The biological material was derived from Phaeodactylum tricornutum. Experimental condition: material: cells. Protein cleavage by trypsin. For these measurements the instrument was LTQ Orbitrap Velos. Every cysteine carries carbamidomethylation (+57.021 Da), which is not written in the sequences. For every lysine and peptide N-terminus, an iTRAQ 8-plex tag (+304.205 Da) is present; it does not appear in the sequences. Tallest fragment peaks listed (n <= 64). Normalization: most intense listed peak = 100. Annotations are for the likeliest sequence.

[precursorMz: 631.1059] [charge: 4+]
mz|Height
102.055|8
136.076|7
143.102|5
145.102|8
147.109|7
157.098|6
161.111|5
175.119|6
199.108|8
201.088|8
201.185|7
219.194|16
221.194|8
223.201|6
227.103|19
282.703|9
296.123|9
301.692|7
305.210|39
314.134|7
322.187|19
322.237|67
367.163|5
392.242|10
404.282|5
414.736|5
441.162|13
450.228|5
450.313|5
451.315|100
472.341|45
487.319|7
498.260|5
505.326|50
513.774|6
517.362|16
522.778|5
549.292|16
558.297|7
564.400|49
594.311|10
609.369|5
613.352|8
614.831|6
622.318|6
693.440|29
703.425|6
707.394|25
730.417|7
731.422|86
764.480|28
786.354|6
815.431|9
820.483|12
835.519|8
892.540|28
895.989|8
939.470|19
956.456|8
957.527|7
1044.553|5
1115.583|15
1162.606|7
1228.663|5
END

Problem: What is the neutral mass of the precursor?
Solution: 2520.394 Da, from (m/z − 1.00728) × 4.

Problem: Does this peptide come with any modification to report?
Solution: None.

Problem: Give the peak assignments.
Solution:
y1: 451.315
y2: 564.400
y2^2+: 282.703
y3: 693.440
y4: 764.480
y5: 835.519
y6: 892.540
y15^2+: 895.989
b1: 392.242
b2: 505.326
b4: 731.422
b6: 957.527
b7: 1044.553
b8: 1115.583
b9: 1228.663
y12-18^2+: 730.417
b2-18: 487.319
a4: 703.425
internal PE-28: 199.108
internal AE: 201.088
internal PE: 227.103
internal PES-18: 296.123
internal PES: 314.134
immonium E: 102.055
cleaved tag: 305.210

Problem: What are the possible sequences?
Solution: SLPEPESALSSNLGAAEIK
Conf.: 0.99
Runners-up: none in contention